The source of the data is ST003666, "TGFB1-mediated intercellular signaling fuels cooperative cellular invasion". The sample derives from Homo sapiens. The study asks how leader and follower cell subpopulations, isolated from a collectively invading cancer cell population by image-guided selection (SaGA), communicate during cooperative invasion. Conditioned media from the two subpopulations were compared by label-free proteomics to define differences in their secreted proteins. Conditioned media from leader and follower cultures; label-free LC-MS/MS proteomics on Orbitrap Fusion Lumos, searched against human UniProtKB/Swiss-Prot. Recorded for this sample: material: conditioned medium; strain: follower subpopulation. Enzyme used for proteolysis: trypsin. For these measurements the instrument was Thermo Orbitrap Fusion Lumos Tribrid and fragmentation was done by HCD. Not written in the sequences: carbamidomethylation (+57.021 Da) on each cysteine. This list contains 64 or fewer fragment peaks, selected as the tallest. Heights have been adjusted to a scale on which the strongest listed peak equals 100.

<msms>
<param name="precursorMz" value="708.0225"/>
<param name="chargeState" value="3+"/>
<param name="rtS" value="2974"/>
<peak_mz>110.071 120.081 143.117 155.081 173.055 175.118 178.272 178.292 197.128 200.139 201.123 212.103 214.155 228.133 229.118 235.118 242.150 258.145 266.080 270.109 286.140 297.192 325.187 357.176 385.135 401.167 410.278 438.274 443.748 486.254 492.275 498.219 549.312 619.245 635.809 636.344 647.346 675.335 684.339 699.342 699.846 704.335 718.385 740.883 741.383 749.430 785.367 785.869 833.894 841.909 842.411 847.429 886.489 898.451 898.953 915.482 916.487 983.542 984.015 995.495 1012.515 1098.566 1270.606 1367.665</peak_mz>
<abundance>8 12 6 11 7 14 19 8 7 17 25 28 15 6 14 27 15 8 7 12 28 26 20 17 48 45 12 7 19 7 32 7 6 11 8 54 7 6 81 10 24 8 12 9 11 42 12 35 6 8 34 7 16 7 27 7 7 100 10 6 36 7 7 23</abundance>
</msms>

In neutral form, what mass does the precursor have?
From (m/z − 1.00728) × 3 we get 2121.046 Da.

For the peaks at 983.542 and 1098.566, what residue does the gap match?
It works out to 115.024, which fits aspartate (D) (residue mass 115.027).

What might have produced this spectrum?
1. DGLDIQLPGDDPHISVQFR - confident, 99%

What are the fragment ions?
983.54 y8
684.34 y12²⁺
636.34 y5
385.14 PGDD internal
401.17 b4
749.43 y6
492.28 y8²⁺
286.14 b3
235.12 PH internal
201.12 IS internal
1367.67 y12
443.75 y7²⁺
200.14 VQ-CO internal
357.18 DIQ internal
886.49 y7
214.16 IQ-CO internal
242.15 IQ internal
229.12 LD internal
175.12 y1
120.08 imm(F)
270.11 PGD internal
741.38 y13²⁺ isotope
155.08 PG internal
619.25 PGDDPH internal
740.88 y13²⁺
110.07 imm(H)
258.15 a3
635.81 y11²⁺
173.06 b2
1098.57 y9
1270.61 y11
995.50 y18-NH3²⁺
675.34 y12-H2O²⁺
228.13 VQ internal
549.31 y4

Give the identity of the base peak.
You are looking at y8 at m/z 983.542, which corresponds to the last 8 residues (PHISVQFR), charge 1+.

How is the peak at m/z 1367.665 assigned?
Assignment for m/z 1367.665: y12, i.e. the last 12 residues (PGDDPHISVQFR), charge 1+.

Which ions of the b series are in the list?
b2, b3 and b4.